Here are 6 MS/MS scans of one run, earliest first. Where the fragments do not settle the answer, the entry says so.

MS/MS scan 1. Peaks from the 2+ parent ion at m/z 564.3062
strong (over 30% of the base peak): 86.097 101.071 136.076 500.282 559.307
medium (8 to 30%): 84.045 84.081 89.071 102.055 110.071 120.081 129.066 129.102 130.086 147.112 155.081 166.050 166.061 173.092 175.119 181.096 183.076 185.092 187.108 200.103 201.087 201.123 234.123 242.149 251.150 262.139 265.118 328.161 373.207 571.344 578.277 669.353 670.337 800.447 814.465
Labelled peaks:
147.112 → y1
571.344 → y5
814.465 → y8
500.282 → y10 2+
129.066 → b2
129.102 → y1-H2O
130.086 → y1-NH3
101.071 → a2
84.045 → Imm-E-H2O
84.081 → Imm-K-NH3
102.055 → Imm-E
Top candidate: GAGQSGVPVVEK (90%)
Calculated monoisotopic mass: 1126.5982 Da; Mass error: -0.3 ppm; Taxon: Sparus aurata

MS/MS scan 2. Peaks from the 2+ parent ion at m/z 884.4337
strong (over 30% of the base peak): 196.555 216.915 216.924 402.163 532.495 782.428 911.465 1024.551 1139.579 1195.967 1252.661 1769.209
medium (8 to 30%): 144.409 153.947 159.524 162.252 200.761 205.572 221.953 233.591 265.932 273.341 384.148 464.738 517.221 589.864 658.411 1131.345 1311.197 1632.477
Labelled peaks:
782.428 → y7
911.465 → y8
1024.551 → y9
1139.579 → y10
1252.661 → y11
402.163 → b4
384.148 → b4-H2O
Top candidate: (ac)-ASNSNIDIEGATQHLR (90%)
Calculated monoisotopic mass: 1766.8547 Da; Mass error: -1.1 ppm; Taxon: Sparus aurata

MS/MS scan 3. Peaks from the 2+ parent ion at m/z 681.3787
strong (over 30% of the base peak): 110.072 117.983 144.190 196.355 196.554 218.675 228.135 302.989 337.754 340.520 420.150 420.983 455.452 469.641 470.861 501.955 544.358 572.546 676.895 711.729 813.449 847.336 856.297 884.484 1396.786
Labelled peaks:
813.449 → y7
884.484 → y8
228.135 → b2
110.072 → Imm-H
Top candidate: VQLHAPDLAELR (90%)
Calculated monoisotopic mass: 1360.7463 Da; Mass error: -2.5 ppm; Taxon: Sparus aurata

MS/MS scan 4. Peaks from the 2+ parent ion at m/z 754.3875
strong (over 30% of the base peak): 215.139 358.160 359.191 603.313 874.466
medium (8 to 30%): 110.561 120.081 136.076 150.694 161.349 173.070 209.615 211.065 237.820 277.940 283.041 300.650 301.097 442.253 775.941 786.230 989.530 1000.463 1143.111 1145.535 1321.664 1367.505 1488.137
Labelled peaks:
359.191 → y3
603.313 → y5
874.466 → y8
358.160 → b3
215.139 → a2
120.081 → Imm-F
136.076 → Imm-Y
Top candidate: LEDLYSAIPFPDK (90%)
Calculated monoisotopic mass: 1506.7606 Da; Mass error: -0.1 ppm; Taxon: Sparus aurata

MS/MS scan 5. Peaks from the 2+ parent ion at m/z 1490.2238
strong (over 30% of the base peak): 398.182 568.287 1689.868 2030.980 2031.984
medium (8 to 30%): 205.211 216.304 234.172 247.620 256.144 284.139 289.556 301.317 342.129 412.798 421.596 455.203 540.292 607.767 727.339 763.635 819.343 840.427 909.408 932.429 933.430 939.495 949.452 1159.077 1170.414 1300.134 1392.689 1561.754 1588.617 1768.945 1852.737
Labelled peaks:
727.339 → y6
840.427 → y7
939.495 → y8
1392.689 → y13
1689.868 → y16
2030.980 → y19
949.452 → b8
819.343 → b7-NH3
932.429 → b8-NH3
342.129 → internal PED
398.182 → internal PWN
455.203 → internal PWNG
568.287 → internal PWNGI
933.430 → b8-NH3 13C
2031.984 → y19 13C
Top candidate: YFAPWNGIPEDPVTGSAHTVLGSYWSK (60%)

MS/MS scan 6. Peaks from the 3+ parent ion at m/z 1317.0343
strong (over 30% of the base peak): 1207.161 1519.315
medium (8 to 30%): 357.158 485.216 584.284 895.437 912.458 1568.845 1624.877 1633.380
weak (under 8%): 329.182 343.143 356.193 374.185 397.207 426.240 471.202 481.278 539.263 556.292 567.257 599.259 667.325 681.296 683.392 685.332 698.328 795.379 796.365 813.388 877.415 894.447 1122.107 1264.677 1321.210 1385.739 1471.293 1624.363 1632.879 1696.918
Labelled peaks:
683.392 → y6
1122.107 → y20 2+
1207.161 → y22 2+
1264.677 → y23 2+
1321.210 → y24 2+
1385.739 → y25 2+
1519.315 → y28 2+
1568.845 → y29 2+
1632.879 → y30 2+
1696.918 → y31 2+
329.182 → b3
685.332 → b6
813.388 → b7
912.458 → b8
1624.363 → y30-NH3 2+
539.263 → b5-H2O
667.325 → b6-H2O
795.379 → b7-H2O
796.365 → b7-NH3
894.447 → b8-H2O
895.437 → b8-NH3
343.143 → internal NPM
356.193 → internal QQV
357.158 → internal PMQ
397.207 → internal PAVE
471.202 → internal NPMQ
485.216 → internal PMQQ
584.284 → internal PMQQV
1624.877 → y30-NH3 2+ 13C
1633.380 → y30 2+ 13C
Top candidate: TLNPMQQVPAVEIDGITLSQSLAVIQYINETRPGPR (90%)
Calculated monoisotopic mass: 3948.0779 Da; Mass error: +0.8 ppm; Taxon: Sparus aurata

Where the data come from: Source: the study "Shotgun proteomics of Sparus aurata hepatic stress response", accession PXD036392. The sample under study is from Sparus aurata. Protease: trypsin. Source instrument: Q Exactive.